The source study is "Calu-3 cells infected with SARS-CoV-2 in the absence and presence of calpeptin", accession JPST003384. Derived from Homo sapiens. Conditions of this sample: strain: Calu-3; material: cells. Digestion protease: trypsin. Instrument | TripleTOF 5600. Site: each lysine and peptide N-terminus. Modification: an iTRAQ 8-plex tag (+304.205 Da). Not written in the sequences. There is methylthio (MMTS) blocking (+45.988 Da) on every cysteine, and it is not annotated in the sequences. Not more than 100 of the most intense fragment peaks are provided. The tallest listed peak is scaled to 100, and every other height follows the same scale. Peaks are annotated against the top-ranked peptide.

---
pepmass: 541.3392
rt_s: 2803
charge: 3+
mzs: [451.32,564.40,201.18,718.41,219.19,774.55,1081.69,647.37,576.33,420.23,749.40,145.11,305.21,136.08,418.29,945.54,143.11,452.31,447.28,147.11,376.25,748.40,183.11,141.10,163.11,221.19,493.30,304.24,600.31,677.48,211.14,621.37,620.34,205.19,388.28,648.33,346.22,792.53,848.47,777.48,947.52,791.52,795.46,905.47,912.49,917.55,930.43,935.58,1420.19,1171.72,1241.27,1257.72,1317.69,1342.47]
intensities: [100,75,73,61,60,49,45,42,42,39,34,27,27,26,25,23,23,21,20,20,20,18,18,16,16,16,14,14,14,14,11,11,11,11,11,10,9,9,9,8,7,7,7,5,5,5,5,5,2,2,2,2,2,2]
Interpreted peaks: {"y1 +K": 451.32, "y2 +L": 564.40, "y3 +I": 677.48, "y4 +N": 791.52, "b1 +A": 376.25, "b2 +A": 447.28, "b3 +E": 576.33, "b4 +A": 647.37, "b5 +A": 718.41, "b7 +IN": 945.54, "b9 +IL": 1171.72, "tag ion": 305.21}
Sequences that fit:
1. AAEAAINILK | very strong
PTMs: only the fixed ones; Theoretical neutral mass: 1621.0024 Da; Error: -4.1 ppm; Explained intensity: 38%; Cleavages seen: 9 of 9; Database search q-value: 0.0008; Taxon: Homo sapiens